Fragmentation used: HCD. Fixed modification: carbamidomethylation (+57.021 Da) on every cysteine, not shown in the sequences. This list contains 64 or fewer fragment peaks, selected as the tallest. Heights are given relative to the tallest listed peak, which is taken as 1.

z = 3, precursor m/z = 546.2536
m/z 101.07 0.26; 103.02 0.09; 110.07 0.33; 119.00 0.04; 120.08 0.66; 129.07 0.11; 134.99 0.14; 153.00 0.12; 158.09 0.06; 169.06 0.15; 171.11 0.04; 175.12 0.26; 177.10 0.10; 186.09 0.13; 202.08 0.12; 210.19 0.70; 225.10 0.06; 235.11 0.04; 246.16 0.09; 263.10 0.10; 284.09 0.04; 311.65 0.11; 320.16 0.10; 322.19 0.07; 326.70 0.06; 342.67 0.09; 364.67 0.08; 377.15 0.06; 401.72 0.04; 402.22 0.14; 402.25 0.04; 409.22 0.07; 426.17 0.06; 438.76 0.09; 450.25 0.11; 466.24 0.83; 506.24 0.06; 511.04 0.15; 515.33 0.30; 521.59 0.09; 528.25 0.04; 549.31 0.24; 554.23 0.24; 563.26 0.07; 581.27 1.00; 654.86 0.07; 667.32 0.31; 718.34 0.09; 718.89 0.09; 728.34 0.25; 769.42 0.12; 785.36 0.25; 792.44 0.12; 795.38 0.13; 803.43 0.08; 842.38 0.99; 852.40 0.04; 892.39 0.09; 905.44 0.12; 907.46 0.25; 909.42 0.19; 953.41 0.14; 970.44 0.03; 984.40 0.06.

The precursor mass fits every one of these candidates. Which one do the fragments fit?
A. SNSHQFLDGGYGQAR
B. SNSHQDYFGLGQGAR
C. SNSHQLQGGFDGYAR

The answer is C.

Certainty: confident, 99%
Peak identities: Q immonium at 101.07, H immonium at 110.07, F immonium at 120.08, y1-NH3 at 158.09, y1 at 175.12, int. QG at 186.09, b2 at 202.08, int. SH at 225.10, int. YA at 235.11, y2 at 246.16, int. FD at 263.10, y6^2 at 364.67, int. GGFD at 377.15, y3 at 409.22, b4 at 426.17, y4 at 466.24, b5 at 554.23, y5-H2O at 563.26, y5 at 581.27, b6 at 667.32, y13^2 at 718.34, y6 at 728.34, y7 at 785.36, b7 at 795.38, y8 at 842.38, b8 at 852.40, b9-NH3 at 892.39, b9 at 909.42, y9-NH3 at 953.41, y9 at 970.44